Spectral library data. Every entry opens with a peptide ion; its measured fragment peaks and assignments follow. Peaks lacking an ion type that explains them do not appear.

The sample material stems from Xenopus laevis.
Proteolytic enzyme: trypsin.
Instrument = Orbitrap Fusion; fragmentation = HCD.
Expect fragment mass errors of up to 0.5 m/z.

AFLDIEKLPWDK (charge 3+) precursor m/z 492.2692
120.14 -> I=42 F immonium
129.07 -> I=42 y1-H2O
147.08 -> I=28 y1
191.05 -> I=100 a2
201.04 -> I=40 b2-H2O
219.02 -> I=24 b2
262.14 -> I=28 y2
448.22 -> I=10 y3
486.50 -> I=17 parent-H2O+++
514.95 -> I=26 y8++
545.16 -> I=72 y4
546.13 -> I=34 y4 M+1
572.36 -> I=33 y9++
629.10 -> I=31 y10++
640.29 -> I=6 y5-H2O
658.23 -> I=26 y5
659.19 -> I=8 y5 M+1
702.41 -> I=4 y11++
786.29 -> I=19 y6
817.36 -> I=2 b7
897.38 -> I=6 y7-H2O
915.37 -> I=26 y7
916.40 -> I=19 y7 M+1
1028.47 -> I=8 y8
1143.45 -> I=8 y9
1256.58 -> I=2 y10
1257.52 -> I=2 y10 M+1
Certainty: confident

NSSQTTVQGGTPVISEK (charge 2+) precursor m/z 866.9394
129.07 -> I=19 y1-H2O
130.05 -> I=25 y1-NH3
147.08 -> I=19 y1
174.10 -> I=23 a2
202.09 -> I=40 b2
258.10 -> I=16 y2-H2O
271.06 -> I=18 b3-H2O
363.13 -> I=55 y3
399.16 -> I=15 b4-H2O
476.11 -> I=50 y4
477.10 -> I=13 y4 M+1
655.39 -> I=17 y6-NH3
672.26 -> I=77 y6
673.27 -> I=24 y6 M+1
700.39 -> I=23 b7-H2O
830.38 -> I=28 y8
887.28 -> I=100 y9
888.36 -> I=21 y9 M+1
998.45 -> I=42 y10-NH3
999.37 -> I=20 y10-NH3 M+1
1015.34 -> I=56 y10
1016.45 -> I=44 y10 M+1
1114.58 -> I=30 y11
1115.48 -> I=18 y11 M+1
1215.61 -> I=27 y12
1216.54 -> I=13 y12 M+1
1299.66 -> I=11 y13-NH3
1316.73 -> I=17 y13
Certainty: confident

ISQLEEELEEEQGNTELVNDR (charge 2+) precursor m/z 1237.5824
175.04 -> I=25 y1
290.13 -> I=22 y2
311.12 -> I=28 b3-H2O
329.00 -> I=43 b3
404.08 -> I=100 y3
405.07 -> I=18 y3 M+1
442.30 -> I=20 b4
503.08 -> I=56 y4
504.12 -> I=14 y4 M+1
616.26 -> I=47 y5
617.16 -> I=21 y5 M+1
745.19 -> I=15 y6
812.29 -> I=19 b7-NH3
829.30 -> I=41 b7
846.27 -> I=25 y7
942.38 -> I=39 b8
1000.37 -> I=12 y9-NH3
1017.36 -> I=87 y9
1018.38 -> I=34 y9 M+1
1073.67 -> I=14 y18++
1128.56 -> I=30 y19-H2O++ or y10-NH3
1145.49 -> I=36 y10
1274.49 -> I=46 y11
1275.55 -> I=32 y11 M+1
1385.56 -> I=15 y12-H2O
1403.49 -> I=75 y12
1404.58 -> I=37 y12 M+1
1515.58 -> I=14 y13-NH3
1532.50 -> I=36 y13
1533.54 -> I=27 y13 M+1
1774.63 -> I=17 y15
1775.64 -> I=13 y15 M+1
Certainty: confident